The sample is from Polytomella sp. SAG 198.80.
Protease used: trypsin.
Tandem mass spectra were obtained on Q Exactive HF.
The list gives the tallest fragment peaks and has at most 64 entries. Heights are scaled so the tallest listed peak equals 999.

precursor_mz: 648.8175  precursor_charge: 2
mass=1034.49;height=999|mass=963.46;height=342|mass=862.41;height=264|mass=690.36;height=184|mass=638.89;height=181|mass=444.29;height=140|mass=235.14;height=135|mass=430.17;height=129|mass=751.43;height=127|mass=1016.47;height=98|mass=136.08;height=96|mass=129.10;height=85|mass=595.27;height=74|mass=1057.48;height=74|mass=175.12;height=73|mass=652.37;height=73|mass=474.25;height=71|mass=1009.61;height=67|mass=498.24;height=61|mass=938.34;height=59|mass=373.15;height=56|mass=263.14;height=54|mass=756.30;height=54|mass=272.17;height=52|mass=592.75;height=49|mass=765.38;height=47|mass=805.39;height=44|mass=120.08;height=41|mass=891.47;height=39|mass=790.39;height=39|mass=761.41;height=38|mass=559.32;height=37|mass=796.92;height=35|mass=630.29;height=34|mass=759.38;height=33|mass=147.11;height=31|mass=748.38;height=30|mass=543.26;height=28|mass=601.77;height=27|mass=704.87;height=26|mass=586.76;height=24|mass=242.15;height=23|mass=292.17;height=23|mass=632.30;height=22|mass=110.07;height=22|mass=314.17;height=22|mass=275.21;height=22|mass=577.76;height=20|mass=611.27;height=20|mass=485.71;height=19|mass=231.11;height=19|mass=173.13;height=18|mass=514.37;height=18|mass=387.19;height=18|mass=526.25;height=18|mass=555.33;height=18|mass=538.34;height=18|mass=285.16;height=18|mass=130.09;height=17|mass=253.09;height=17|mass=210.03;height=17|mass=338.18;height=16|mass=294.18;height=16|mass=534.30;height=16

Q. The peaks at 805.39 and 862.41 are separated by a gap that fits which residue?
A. The gap comes to 57.02. The residue that fits is glycine (G), residue mass 57.02.

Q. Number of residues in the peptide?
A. Residues: 12.

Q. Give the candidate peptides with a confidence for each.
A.
* YVATGDMDGVIR (99%)

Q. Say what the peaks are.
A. 175.12: y_1; 444.29: y_4; 559.32: y_5; 690.36: y_6; 805.39: y_7; 862.41: y_8; 963.46: y_9; 1034.49: y_10; 263.14: b_2; 235.14: a_2; 136.08: immonium Y

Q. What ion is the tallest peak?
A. m/z 1034.49 is due to y_10, that is, the last 10 residues (ATGDMDGVIR), charge 1+.

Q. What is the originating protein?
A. NLE domain-containing protein (PPAR00522_LOCUS13612, A0A7S0YIW1, Polytomella parva), residues 218 to 229.